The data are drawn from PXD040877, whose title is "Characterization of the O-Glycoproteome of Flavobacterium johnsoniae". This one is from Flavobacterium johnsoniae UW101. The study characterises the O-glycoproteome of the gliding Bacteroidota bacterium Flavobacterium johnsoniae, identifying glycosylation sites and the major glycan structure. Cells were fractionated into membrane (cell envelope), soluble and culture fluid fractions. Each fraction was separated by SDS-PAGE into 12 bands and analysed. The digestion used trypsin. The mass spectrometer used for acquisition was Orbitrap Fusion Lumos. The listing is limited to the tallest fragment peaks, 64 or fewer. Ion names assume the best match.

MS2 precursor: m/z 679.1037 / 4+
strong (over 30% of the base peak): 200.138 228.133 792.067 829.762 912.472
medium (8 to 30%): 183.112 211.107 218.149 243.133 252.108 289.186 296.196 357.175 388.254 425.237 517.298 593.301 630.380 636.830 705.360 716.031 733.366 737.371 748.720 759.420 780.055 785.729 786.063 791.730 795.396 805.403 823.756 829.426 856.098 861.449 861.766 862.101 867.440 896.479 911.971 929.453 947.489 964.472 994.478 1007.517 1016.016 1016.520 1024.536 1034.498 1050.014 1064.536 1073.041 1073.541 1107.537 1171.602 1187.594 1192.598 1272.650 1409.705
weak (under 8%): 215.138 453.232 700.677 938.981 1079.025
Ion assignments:
200.14 a2
211.11 b2-NH3
215.14 int(TL)
218.15 y2
228.13 b2
243.13 int(IE)
252.11 int(NH)
289.19 y3
357.18 int(NIE)
388.25 y4
453.23 b4-NH3
517.30 y5
630.38 y6
636.83 y11(2+)
705.36 y12(2+)
748.72 y20(3+)
759.42 y7
791.73 y21(3+)
792.07 y21(3+) isotope
829.43 y22(3+)
829.76 y22(3+) isotope
861.45 y15(2+)
867.44 y23(3+)
896.48 y8
911.97 y16(2+)
912.47 y16(2+) isotope
938.98 y17-NH3(2+)
947.49 y17(2+)
1007.52 y9-NH3
1016.02 y18(2+)
1016.52 y18(2+) isotope
1024.54 y9
1064.54 y19-NH3(2+)
1073.04 y19(2+)
1073.54 y19(2+) isotope
1171.60 y10
1272.65 y11
1409.71 y12
ID: INIEVNHATLAQHTFQHELEVAAK (very high)
Modifications: none
Theoretical neutral mass: 2712.3984 Da
Explained intensity: 71%
Bonds covered: 20 of 23
Protein: Xylose isomerase (xylA, A5FID3)
Residues: 270-293
Organism: Flavobacterium johnsoniae
Residues the ladder does not order: L10-Q12, A23-K24